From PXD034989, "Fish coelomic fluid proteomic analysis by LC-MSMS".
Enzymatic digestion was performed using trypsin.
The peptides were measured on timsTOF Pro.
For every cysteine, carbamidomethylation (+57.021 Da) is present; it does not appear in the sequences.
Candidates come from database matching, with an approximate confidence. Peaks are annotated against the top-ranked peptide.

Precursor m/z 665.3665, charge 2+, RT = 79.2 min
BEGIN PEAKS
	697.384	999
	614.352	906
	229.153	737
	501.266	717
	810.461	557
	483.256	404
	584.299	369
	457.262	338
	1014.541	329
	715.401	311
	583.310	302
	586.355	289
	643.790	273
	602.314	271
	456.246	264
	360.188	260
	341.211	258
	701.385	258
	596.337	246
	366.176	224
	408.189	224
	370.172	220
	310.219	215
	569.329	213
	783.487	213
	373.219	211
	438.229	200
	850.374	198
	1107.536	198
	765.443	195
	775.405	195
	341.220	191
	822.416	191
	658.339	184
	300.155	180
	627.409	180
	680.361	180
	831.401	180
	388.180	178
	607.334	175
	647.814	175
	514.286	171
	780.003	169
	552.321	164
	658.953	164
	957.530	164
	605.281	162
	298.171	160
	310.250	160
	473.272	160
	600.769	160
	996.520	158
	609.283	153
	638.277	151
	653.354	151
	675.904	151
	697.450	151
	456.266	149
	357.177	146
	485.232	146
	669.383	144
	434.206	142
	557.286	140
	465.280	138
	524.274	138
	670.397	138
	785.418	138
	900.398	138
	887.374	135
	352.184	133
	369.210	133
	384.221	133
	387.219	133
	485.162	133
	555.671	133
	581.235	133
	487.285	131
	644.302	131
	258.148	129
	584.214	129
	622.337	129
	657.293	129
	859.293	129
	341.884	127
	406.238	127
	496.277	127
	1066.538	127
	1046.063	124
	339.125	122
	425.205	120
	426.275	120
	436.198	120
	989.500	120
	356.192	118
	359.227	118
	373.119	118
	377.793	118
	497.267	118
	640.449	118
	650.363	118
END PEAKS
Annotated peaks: [(229.15, "y2"), (501.27, "b6"), (614.35, "b7"), (715.40, "b8"), (957.53, "b10"), (1014.54, "b11"), (298.17, "y3-H2O"), (483.26, "b6-H2O"), (596.34, "b7-H2O"), (697.38, "b8-H2O"), (810.46, "b9-H2O"), (996.52, "b11-H2O"), (473.27, "a6"), (586.36, "a7"), (300.16, "int. LEG")]
Match: LGGSSVITLEGSPL (probable, 90%)
PTMs: none | Monoisotopic mass: 1328.7187 Da | Precursor error: -0.2 ppm | Matched intensity: 31% | Cleavages seen: 6 of 13 | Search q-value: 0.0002 | Order taken from the database: L1-V6, L9-E10, P13-L14